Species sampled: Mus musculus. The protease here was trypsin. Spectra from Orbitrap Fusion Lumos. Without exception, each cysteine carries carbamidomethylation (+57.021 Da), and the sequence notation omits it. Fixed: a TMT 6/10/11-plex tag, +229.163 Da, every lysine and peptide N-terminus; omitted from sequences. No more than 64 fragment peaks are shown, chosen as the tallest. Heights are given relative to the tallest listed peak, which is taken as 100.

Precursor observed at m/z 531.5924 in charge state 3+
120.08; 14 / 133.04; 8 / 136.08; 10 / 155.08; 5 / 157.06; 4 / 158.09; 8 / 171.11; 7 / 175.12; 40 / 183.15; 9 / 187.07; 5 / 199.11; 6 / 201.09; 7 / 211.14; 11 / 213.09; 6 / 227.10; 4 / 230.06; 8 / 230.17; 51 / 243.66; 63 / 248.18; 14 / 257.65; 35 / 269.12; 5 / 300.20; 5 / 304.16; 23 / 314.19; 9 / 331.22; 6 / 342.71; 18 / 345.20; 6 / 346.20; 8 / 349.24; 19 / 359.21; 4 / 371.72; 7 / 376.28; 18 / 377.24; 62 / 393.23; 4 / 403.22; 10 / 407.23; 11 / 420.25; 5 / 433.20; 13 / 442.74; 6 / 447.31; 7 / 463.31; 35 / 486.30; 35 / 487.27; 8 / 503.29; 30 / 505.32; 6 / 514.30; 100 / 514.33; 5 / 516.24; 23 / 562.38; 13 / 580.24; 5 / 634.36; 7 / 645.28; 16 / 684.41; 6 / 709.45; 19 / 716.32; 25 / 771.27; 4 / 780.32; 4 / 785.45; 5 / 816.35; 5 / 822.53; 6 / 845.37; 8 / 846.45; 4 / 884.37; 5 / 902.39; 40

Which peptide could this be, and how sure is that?
FHLGEAEM(+15.99)EER
Match confidence: 99%

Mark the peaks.
y1	175.12
y2	304.16
y3	433.20
y4	580.24
y6	780.32
b1	377.24
b2	514.30
b2^2	257.65
b3^2	314.19
b4	684.41
b4^2	342.71
b5^2	407.23
b6^2	442.74
y1-NH3	158.09
y4-CH4SO	516.24
y5-CH4SO	645.28
y6-CH4SO	716.32
y7-CH4SO	845.37
y8-CH4SO	902.39
a1	349.24
a2	486.30
int. LG	171.11
int. GE	187.07
int. EA	201.09
imm F	120.08
tag ion	230.17

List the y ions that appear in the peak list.
y1, y2, y3, y4 and y6.